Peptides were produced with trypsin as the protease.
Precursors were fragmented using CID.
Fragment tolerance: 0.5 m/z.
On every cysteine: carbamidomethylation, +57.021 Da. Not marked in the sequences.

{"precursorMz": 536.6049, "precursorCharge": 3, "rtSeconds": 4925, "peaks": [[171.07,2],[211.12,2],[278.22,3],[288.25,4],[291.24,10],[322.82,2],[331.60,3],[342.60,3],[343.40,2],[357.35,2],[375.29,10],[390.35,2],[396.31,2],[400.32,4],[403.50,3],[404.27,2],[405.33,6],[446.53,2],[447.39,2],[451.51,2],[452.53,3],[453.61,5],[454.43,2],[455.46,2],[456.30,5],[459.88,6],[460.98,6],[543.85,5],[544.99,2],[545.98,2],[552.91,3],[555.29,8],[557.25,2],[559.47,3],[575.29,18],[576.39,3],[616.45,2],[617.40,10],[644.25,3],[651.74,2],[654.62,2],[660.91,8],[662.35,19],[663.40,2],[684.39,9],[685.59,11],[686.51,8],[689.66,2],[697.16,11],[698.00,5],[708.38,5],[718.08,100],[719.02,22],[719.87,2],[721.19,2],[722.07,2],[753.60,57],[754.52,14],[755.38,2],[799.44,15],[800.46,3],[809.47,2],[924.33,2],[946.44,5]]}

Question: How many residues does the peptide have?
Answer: Residue count: 14.

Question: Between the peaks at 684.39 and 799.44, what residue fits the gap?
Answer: They sit 115.05 apart, and that matches aspartate (D) (residue mass 115.03).

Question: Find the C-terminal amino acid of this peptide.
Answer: It is arginine (R).

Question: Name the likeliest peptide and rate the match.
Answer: RVAEVEDFSAESIR 0.99

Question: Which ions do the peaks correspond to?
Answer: y2 288.25, y3 375.29, y5 575.29, y6 662.35, y7 809.47, y7²⁺ 405.33, b4 456.30, b5 555.29, b5²⁺ 278.22, b6 684.39, b7 799.44, b7²⁺ 400.32, b8 946.44, b10²⁺ 552.91, b11²⁺ 617.40, b12²⁺ 660.91, y5 isotope 576.39, y6 isotope 663.40, b7 isotope 800.46